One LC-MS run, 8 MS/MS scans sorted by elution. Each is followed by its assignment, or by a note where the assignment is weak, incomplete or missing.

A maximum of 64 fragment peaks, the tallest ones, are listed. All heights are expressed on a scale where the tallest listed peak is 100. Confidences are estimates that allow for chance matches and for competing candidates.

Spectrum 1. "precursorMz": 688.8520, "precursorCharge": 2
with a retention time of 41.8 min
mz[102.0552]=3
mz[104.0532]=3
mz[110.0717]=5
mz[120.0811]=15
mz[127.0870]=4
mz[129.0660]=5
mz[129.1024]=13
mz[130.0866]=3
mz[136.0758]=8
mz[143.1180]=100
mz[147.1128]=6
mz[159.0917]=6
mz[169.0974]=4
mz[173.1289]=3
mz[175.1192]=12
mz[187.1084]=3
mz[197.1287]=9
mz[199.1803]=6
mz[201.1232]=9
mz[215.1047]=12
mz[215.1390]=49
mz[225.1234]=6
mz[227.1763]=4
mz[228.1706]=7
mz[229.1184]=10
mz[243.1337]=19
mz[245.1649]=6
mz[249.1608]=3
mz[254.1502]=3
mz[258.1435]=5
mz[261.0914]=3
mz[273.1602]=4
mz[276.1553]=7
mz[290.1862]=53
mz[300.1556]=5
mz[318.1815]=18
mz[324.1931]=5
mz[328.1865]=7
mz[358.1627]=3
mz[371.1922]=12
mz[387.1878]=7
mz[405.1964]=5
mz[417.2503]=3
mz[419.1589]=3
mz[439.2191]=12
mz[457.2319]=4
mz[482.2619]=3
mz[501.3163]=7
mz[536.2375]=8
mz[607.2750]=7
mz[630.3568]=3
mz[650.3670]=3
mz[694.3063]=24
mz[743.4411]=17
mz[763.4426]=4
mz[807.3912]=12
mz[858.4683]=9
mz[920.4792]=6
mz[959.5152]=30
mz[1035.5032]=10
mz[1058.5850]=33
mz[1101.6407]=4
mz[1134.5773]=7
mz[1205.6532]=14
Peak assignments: 147.1128 -> y1 +K, 276.1553 -> y2 +E, 405.1964 -> y3 +E, 536.2375 -> y4 +M, 607.2750 -> y5 +A, 694.3063 -> y6 +S, 807.3912 -> y7 +I, 920.4792 -> y8 +L, 1035.5032 -> y9 +D, 1134.5773 -> y10 +V, 243.1337 -> b2 +EI, 457.2319 -> b4 +VD, 129.1024 -> y1-H2O, 130.0866 -> y1-NH3, 258.1435 -> y2-H2O, 387.1878 -> y3-H2O, 225.1234 -> b2-H2O, 324.1931 -> b3-H2O, 439.2191 -> b4-H2O, 102.0552 -> a1, 215.1390 -> a2, 328.1865 -> internal IVD, 419.1589 -> internal SAME, 104.0532 -> imm(M)
First choice: EIVDLISAMEEK
Estimated confidence: 99%
Elemental formula: C59H101N13O22S
Mass error: -0.8 ppm
Specificity: one end was not made by the enzyme

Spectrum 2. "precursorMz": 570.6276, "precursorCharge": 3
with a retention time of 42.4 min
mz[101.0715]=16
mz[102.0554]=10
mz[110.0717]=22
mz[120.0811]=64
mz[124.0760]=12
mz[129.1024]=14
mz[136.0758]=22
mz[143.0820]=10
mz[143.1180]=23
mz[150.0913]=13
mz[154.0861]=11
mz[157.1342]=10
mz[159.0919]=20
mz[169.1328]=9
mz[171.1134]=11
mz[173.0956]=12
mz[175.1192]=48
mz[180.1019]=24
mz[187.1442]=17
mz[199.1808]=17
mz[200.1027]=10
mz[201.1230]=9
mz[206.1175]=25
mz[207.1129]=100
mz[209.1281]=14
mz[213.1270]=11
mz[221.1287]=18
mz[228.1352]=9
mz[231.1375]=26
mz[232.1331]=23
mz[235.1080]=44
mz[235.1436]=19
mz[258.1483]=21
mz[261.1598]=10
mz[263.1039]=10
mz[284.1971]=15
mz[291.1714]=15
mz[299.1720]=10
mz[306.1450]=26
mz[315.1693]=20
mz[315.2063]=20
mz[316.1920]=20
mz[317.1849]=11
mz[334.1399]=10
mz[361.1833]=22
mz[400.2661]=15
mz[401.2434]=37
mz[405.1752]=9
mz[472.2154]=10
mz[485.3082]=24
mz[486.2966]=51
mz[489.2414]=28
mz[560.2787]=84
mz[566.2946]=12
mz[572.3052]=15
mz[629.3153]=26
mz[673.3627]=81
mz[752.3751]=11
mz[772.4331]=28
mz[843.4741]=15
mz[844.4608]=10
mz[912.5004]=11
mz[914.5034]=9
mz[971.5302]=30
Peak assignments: 175.1192 -> y1 +R, 361.1833 -> y3 +GE, 489.2414 -> y4 +Q, 560.2787 -> y5 +A, 673.3627 -> y6 +L, 772.4331 -> y7 +V, 843.4741 -> y8 +A, 914.5034 -> y9 +A, 971.5302 -> y10 +G, 235.1080 -> b2 +SF, 306.1450 -> b3 +A, 472.2154 -> y4-NH3, 207.1129 -> a2, 143.0820 -> internal AA, 143.1180 -> internal AV-CO, 171.1134 -> internal AV, 200.1027 -> internal AQ, 228.1352 -> internal VGA, 263.1039 -> internal FD, 284.1971 -> internal AVL, 299.1720 -> internal VGAA, 334.1399 -> internal AFD, 405.1752 -> internal AAFD, 101.0715 -> imm(Q), 102.0554 -> imm(E), 120.0811 -> imm(F)
First choice: SFAAFDVGAAVLAQGER with an M+1 precursor
Estimated confidence: 99%
Elemental formula: C76H117N21O24

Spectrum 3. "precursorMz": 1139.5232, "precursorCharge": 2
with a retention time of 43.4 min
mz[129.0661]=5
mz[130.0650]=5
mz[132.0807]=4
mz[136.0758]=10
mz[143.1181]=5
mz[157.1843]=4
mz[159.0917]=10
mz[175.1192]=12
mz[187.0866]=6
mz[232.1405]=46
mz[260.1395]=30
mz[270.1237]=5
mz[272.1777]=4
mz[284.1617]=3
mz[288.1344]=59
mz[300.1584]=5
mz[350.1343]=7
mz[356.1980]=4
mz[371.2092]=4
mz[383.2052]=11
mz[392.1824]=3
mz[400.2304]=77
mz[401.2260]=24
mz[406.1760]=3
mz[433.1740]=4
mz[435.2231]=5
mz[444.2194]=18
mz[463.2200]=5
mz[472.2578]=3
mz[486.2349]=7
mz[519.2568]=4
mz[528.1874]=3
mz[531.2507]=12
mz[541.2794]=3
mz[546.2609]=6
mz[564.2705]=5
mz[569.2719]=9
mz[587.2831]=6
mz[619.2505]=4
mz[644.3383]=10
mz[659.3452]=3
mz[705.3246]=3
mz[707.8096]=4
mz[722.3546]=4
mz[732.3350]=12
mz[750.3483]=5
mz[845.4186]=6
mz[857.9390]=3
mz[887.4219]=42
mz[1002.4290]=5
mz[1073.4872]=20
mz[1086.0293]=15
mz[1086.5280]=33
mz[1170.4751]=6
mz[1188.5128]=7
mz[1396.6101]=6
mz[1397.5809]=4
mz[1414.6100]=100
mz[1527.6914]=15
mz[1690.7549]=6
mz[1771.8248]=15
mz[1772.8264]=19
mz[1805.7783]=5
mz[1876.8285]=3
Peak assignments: 175.1192 -> y1 +R, 232.1405 -> y2 +G, 444.2194 -> y4 +PD, 531.2507 -> y5 +S, 644.3383 -> y6 +L, 887.4219 -> y9 +GGE, 1073.4872 -> y11 +AD, 1188.5128 -> y12 +D, 1414.6100 -> y14 +PE, 707.8096 -> y14++, 1527.6914 -> y15 +L, 1690.7549 -> y16 +Y, 1805.7783 -> y17 +D, 1876.8285 -> y18 +A, 288.1344 -> b2 +TW, 472.2578 -> b4 +LA, 587.2831 -> b5 +D, 750.3483 -> b6 +Y, 1396.6101 -> y14-H2O, 1397.5809 -> y14-NH3, 270.1237 -> b2-H2O, 383.2052 -> b3-H2O, 569.2719 -> b5-H2O, 732.3350 -> b6-H2O, 845.4186 -> b7-H2O, 260.1395 -> a2, 722.3546 -> a6, 300.1584 -> internal LAD, 350.1343 -> internal ADY, 371.2092 -> internal WLA, 392.1824 -> internal DYL, 463.2200 -> internal LADY, 486.2349 -> internal WLAD, 136.0758 -> imm(Y), 159.0917 -> imm(W)
First choice: TWLADYLPEDADGGELSPDGR with an M+1 precursor
Estimated confidence: 99%
Elemental formula: C99H145N25O37

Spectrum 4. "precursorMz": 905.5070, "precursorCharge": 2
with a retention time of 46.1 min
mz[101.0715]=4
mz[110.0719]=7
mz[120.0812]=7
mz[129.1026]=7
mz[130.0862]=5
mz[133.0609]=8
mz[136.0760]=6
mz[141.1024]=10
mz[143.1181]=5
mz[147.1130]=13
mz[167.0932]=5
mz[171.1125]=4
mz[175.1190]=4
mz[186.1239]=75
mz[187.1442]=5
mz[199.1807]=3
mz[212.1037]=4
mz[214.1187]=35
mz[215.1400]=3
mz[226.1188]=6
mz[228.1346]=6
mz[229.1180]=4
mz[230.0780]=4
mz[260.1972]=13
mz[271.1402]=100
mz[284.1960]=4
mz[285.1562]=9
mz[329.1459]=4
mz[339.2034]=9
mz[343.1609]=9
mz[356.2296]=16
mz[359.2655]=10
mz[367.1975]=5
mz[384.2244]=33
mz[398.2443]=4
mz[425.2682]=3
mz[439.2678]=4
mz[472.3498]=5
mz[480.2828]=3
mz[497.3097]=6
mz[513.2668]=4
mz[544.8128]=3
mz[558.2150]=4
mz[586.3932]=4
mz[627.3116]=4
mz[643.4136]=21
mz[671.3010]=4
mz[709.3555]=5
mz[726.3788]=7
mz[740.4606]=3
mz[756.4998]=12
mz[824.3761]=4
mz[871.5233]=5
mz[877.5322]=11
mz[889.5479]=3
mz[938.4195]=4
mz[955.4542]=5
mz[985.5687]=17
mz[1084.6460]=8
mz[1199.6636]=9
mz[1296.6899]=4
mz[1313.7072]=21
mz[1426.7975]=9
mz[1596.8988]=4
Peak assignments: 147.1130 -> y1 +K, 260.1972 -> y2 +L, 359.2655 -> y3 +V, 472.3498 -> y4 +I, 586.3932 -> y5 +N, 643.4136 -> y6 +G, 756.4998 -> y7 +I, 871.5233 -> y8 +D, 985.5687 -> y9 +N, 1084.6460 -> y10 +V, 1199.6636 -> y11 +D, 1313.7072 -> y12 +N, 1426.7975 -> y13 +I, 1596.8988 -> y15 +GL, 214.1187 -> b2 +[+57.0215]-GV, 271.1402 -> b3 +G, 384.2244 -> b4 +L, 497.3097 -> b5 +I, 726.3788 -> b7 +ND, 129.1026 -> y1-H2O, 130.0862 -> y1-NH3, 1296.6899 -> y12-NH3, 709.3555 -> b7-NH3, 186.1239 -> a2, 356.2296 -> a4, 143.1181 -> internal GL-CO, 171.1125 -> internal GL, 228.1346 -> internal IN, 229.1180 -> internal DI, 230.0780 -> internal ND, 284.1960 -> internal GLI, 285.1562 -> internal IGN, 329.1459 -> internal NDV, 343.1609 -> internal IND
First choice: [+57.0215]-GVGLINDVNDIGNIVLK
Estimated confidence: 60%
Lower-ranked matches: anything else (40%)

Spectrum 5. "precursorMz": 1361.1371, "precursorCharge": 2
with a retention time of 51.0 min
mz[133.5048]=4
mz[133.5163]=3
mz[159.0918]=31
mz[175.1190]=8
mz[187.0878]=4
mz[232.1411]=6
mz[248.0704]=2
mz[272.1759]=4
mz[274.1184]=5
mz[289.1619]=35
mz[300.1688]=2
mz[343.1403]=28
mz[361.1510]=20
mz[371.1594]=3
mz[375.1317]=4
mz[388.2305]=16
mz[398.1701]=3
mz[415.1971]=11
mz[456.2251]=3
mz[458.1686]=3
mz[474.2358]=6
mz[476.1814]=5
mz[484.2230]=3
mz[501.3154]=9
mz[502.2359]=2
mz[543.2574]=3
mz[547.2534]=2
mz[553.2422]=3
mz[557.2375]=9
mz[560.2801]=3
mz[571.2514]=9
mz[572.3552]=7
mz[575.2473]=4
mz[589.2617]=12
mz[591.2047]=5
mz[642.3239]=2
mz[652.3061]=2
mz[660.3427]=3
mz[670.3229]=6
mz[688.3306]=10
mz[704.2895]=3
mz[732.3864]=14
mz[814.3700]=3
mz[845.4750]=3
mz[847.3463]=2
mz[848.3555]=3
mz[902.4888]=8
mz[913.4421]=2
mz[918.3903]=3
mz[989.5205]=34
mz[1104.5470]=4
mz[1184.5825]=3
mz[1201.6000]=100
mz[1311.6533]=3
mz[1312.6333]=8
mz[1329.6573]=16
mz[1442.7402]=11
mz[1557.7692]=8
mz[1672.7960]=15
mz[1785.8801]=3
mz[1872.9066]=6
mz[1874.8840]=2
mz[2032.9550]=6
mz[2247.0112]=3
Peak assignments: 175.1190 -> y1 +R, 232.1411 -> y2 +G, 289.1619 -> y3 +G, 388.2305 -> y4 +V, 501.3154 -> y5 +L, 572.3552 -> y6 +A, 732.3864 -> y7 +C[+57.0215], 902.4888 -> y9 +GI, 989.5205 -> y10 +S, 1104.5470 -> y11 +D, 1201.6000 -> y12 +P, 1329.6573 -> y13 +Q, 1442.7402 -> y14 +L, 1557.7692 -> y15 +D, 1672.7960 -> y16 +D, 1785.8801 -> y17 +I, 1872.9066 -> y18 +S, 2032.9550 -> y19 +C[+57.0215], 361.1510 -> b3 +SSW, 474.2358 -> b4 +I, 589.2617 -> b5 +D, 688.3306 -> b6 +V, 848.3555 -> b7 +C[+57.0215], 1184.5825 -> y12-NH3, 1311.6533 -> y13-H2O, 1312.6333 -> y13-NH3, 343.1403 -> b3-H2O, 456.2251 -> b4-H2O, 571.2514 -> b5-H2O, 670.3229 -> b6-H2O, 248.0704 -> internal C[+57.0215]S, 272.1759 -> internal WI-CO, 274.1184 -> internal SW, 300.1688 -> internal WI, 375.1317 -> internal DVC[+57.0215], 415.1971 -> internal WID, 476.1814 -> internal C[+57.0215]SID, 159.0918 -> imm(W)
First choice: SSWIDVC[+57.0215]SIDDLQPDSGIC[+57.0215]ALVGGR with an M+1 precursor
Estimated confidence: 85%
Lower-ranked matches: anything else (15%)
Elemental formula: C114H182N32O41S2

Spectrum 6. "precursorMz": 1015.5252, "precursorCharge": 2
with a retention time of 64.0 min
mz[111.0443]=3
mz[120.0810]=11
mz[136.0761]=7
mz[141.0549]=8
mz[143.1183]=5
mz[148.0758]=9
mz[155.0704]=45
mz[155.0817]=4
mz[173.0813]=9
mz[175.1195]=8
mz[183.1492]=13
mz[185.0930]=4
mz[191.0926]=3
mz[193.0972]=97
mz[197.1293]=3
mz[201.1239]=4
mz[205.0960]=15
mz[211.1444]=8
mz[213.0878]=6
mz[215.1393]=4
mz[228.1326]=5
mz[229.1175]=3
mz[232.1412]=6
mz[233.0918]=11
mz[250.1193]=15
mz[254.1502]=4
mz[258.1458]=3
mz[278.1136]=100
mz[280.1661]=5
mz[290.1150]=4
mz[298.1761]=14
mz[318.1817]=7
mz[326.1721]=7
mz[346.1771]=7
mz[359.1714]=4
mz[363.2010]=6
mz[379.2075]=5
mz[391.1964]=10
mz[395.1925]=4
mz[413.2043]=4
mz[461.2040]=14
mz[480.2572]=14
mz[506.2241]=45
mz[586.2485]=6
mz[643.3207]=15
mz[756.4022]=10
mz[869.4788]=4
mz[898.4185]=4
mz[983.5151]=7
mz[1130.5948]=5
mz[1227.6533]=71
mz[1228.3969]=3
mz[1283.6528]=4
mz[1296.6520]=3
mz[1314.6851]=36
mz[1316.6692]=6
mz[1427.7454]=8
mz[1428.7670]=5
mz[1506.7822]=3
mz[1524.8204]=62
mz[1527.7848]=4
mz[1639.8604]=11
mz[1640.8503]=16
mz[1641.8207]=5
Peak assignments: 175.1195 -> y1 +R, 232.1412 -> y2 +G, 379.2075 -> y3 +F, 480.2572 -> y4 +T, 643.3207 -> y5 +Y, 756.4022 -> y6 +L, 869.4788 -> y7 +L, 983.5151 -> y8 +N, 1130.5948 -> y9 +F, 1227.6533 -> y10 +P, 1314.6851 -> y11 +S, 1427.7454 -> y12 +L, 1524.8204 -> y13 +P, 1639.8604 -> y14 +D, 278.1136 -> b2 +[+57.0215]-YG, 391.1964 -> b3 +I, 506.2241 -> b4 +D, 1296.6520 -> y11-H2O, 193.0972 -> a1, 250.1193 -> a2, 363.2010 -> a3, 183.1492 -> internal PL-CO, 185.0930 -> internal SP, 201.1239 -> internal LS, 205.0960 -> internal FG, 211.1444 -> internal PL, 213.0878 -> internal DP, 228.1326 -> internal NL, 229.1175 -> internal ID, 280.1661 -> internal PLS-H2O, 298.1761 -> internal PLS, 326.1721 -> internal IDP, 359.1714 -> internal PFN, 413.2043 -> internal DPLS, 120.0810 -> imm(F), 136.0761 -> imm(Y), 1640.8503 -> y14 M+1
First choice: [+57.0215]-YGIDPLSPFNLLYTFGR
Estimated confidence: 70%
Lower-ranked matches: anything else (30%)

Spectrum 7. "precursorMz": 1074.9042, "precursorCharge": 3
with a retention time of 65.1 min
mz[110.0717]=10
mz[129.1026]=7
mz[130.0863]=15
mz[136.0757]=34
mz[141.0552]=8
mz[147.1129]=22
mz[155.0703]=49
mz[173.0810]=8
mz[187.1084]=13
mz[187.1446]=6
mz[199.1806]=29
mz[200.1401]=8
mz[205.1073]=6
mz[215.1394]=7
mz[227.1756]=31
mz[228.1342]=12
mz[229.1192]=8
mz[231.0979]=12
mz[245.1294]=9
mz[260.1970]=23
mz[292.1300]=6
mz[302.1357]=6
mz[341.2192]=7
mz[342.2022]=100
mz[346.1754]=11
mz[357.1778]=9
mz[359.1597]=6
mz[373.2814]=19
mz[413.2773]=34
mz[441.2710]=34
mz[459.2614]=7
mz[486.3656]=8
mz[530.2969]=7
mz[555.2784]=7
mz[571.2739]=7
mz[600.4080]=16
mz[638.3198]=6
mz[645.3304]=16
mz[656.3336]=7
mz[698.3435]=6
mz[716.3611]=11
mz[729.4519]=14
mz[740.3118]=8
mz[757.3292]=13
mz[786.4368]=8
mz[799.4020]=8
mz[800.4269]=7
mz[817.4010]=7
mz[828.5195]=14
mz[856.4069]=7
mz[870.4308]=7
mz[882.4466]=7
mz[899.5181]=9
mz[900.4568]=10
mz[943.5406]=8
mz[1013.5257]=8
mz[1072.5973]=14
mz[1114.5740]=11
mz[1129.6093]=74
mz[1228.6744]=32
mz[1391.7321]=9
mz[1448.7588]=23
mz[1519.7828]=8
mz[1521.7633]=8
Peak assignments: 147.1129 -> y1 +K, 260.1970 -> y2 +L, 373.2814 -> y3 +I, 187.1446 -> y3++, 486.3656 -> y4 +I, 600.4080 -> y5 +N, 729.4519 -> y6 +E, 828.5195 -> y7 +V, 943.5406 -> y8 +D, 1072.5973 -> y9 +E, 1129.6093 -> y10 +G, 1228.6744 -> y11 +V, 1391.7321 -> y12 +Y, 1448.7588 -> y13 +G, 227.1756 -> b2 +LL, 342.2022 -> b3 +D, 441.2710 -> b4 +V, 786.4368 -> b7 +PFT, 899.5181 -> b8 +I, 129.1026 -> y1-H2O, 130.0863 -> y1-NH3, 199.1806 -> a2, 413.2773 -> a4, 200.1401 -> internal NI-CO, 215.1394 -> internal TI, 228.1342 -> internal NI, 229.1192 -> internal LD, 231.0979 -> internal TE, 245.1294 -> internal PF, 292.1300 -> internal AGY, 302.1357 -> internal TEA, 341.2192 -> internal NII, 346.1754 -> internal PFT, 357.1778 -> internal ENI, 459.2614 -> internal PFTI, 530.2969 -> internal PFTIA, 136.0757 -> imm(Y)
First choice: LLDVPFTIADATTLTEAGYVGEDVENIILK with an M+2 precursor
Estimated confidence: 99%
Elemental formula: C146H234N32O49

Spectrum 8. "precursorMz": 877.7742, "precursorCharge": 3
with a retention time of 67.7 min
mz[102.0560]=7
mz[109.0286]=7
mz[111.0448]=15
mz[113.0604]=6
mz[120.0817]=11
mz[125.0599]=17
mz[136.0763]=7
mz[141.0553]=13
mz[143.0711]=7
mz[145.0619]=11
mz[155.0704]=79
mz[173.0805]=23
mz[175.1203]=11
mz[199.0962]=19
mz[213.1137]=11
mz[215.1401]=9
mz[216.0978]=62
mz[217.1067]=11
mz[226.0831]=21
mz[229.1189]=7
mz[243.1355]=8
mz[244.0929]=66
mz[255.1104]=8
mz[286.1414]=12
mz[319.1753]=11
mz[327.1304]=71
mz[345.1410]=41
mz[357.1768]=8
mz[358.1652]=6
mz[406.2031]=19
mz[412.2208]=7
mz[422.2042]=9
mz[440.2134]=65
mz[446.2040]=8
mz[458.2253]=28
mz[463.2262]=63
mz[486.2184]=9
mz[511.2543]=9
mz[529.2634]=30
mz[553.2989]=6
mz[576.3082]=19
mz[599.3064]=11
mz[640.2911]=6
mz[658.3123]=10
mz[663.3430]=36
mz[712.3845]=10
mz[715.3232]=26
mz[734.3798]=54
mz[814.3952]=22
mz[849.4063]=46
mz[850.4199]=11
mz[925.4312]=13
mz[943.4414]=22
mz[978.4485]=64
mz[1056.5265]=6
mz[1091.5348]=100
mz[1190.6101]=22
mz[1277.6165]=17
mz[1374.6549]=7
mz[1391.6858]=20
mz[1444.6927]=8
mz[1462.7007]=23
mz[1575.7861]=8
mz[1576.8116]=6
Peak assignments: 175.1203 -> y1 +R, 319.1753 -> y3 +GS, 406.2031 -> y4 +S, 463.2262 -> y5 +G, 576.3082 -> y6 +I, 663.3430 -> y7 +S, 734.3798 -> y8 +A, 849.4063 -> y9 +D, 978.4485 -> y10 +E, 1091.5348 -> y11 +I, 1190.6101 -> y12 +V, 1277.6165 -> y13 +S, 1391.6858 -> y14 +N, 1462.7007 -> y15 +A, 1575.7861 -> y16 +L, 244.0929 -> b2 +[+57.0215]-DA, 345.1410 -> b3 +T, 458.2253 -> b4 +I, 529.2634 -> b5 +A, 658.3123 -> b6 +E, 715.3232 -> b7 +G, 814.3952 -> b8 +V, 943.4414 -> b9 +E, 1056.5265 -> b10 +I, 446.2040 -> y5-NH3, 1374.6549 -> y14-NH3, 1444.6927 -> y15-H2O, 226.0831 -> b2-H2O, 327.1304 -> b3-H2O, 440.2134 -> b4-H2O, 511.2543 -> b5-H2O, 640.2911 -> b6-H2O, 925.4312 -> b9-H2O, 145.0619 -> a1, 216.0978 -> a2, 215.1401 -> internal TI, 229.1189 -> internal VE, 243.1355 -> internal EI, 286.1414 -> internal EGV, 357.1768 -> internal AEGV, 102.0560 -> imm(E)
First choice: [+57.0215]-DATIAEGVEILANSVIEDASIGSGSR
Estimated confidence: 75%
Lower-ranked matches: anything else (25%)

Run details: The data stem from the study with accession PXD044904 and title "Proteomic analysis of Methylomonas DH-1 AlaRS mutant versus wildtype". Organism(s): Methylomonas sp. The sample: strain: DH-1; material: cells; medium: nitrate mineral salts medium with 20% methane. Protein digestion was performed with trypsin. Precursors were fragmented using HCD; instrument: Q Exactive Plus.